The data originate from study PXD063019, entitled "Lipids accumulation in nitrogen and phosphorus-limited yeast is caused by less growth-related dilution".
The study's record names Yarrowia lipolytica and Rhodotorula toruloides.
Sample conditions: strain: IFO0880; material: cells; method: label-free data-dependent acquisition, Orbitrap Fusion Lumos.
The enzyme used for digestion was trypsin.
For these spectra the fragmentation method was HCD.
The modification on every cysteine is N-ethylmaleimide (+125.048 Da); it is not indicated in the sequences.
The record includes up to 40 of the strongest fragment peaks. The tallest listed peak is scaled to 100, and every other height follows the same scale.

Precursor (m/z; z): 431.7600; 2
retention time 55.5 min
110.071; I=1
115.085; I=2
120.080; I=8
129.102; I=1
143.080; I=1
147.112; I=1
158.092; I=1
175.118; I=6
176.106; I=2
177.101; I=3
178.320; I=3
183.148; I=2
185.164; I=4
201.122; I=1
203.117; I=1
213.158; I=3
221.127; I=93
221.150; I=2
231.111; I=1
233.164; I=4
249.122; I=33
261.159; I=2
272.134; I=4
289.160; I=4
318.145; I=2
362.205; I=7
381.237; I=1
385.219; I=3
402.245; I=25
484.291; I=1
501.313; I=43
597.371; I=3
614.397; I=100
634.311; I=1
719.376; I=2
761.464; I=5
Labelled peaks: y1 175.118, y2 289.160, y3 402.245, y4 501.313, y5 614.397, y6 761.464, y6^2 381.237, b2 249.122, b3 362.205, y1-NH3 158.092, y2-NH3 272.134, y3-NH3 385.219, y4-NH3 484.291, y5-NH3 597.371, b2-H2O 231.111, a2 221.127, internal LV-CO 185.164, internal LV 213.158, internal FL-CO 233.164, internal FL 261.159, immonium F 120.080
Possible identities:
#1 TFLVLNR (confidence 99%)
Mods: none; Molecular formula: C40H67N11O10; Calculated monoisotopic mass: 861.5072 Da; Mass error: -2.1 ppm; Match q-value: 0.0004